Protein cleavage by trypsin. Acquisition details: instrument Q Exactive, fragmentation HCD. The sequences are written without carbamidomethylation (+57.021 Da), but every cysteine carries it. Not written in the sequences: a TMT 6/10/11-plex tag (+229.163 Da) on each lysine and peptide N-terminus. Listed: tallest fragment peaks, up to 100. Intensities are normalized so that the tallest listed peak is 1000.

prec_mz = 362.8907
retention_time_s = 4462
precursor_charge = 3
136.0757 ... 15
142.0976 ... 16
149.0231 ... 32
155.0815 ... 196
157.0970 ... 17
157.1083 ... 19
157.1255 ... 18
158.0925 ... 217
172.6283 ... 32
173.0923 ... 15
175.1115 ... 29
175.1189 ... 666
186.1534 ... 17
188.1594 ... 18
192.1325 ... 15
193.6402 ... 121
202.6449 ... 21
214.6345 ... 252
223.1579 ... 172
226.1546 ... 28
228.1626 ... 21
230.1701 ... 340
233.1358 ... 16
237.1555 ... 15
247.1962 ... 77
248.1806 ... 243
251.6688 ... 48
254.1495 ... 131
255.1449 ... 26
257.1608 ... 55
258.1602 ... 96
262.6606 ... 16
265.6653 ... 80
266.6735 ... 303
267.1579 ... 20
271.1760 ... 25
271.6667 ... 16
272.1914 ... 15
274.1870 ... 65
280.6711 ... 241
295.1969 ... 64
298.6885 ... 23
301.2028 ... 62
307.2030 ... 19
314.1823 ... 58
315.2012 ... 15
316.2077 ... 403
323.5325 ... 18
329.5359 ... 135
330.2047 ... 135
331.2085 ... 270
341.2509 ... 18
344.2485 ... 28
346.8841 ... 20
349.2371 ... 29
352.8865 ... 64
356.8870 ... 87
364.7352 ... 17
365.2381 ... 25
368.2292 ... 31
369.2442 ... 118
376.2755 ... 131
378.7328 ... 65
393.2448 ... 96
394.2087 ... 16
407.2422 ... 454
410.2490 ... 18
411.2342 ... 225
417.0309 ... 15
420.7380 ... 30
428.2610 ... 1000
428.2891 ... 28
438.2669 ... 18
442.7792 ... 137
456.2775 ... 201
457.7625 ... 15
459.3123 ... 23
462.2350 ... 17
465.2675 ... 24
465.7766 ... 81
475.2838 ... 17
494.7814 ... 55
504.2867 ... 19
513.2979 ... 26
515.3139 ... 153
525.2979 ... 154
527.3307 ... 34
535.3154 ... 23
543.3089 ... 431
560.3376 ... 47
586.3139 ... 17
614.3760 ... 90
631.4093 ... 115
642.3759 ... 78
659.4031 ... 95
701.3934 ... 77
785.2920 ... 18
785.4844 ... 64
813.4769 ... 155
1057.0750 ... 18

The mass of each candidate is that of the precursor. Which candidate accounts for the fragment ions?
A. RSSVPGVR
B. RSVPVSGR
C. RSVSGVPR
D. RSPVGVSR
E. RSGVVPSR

A, namely RSSVPGVR. Match counts for b and y ions: 16 for A, 5 for B, 8 for C, 4 for D and 7 for E.

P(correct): 99%
Marked peaks: 175.1189 = y_1, 274.1870 = y_2, 331.2085 = y_3, 428.2610 = y_4, 214.6345 = y_4²⁺, 527.3307 = y_5, 701.3934 = y_7, 193.6402 = b_1²⁺, 237.1555 = b_2²⁺, 560.3376 = b_3, 280.6711 = b_3²⁺, 659.4031 = b_4, 330.2047 = b_4²⁺, 378.7328 = b_5²⁺, 813.4769 = b_6, 407.2422 = b_6²⁺, 157.1083 = y_1-H2O, 158.0925 = y_1-NH3, 257.1608 = y_2-NH3, 314.1823 = y_3-NH3, 410.2490 = y_4-H2O, 411.2342 = y_4-NH3, 456.2775 = b_2-NH3, 543.3089 = b_3-NH3, 271.6667 = b_3-H2O²⁺, 642.3759 = b_4-NH3, 631.4093 = a_4, 785.4844 = a_6, 356.8870 = parent-H2O³⁺, 155.0815 = int. PG, 157.0970 = int. GV, 254.1495 = int. VPG, 230.1701 = tag ion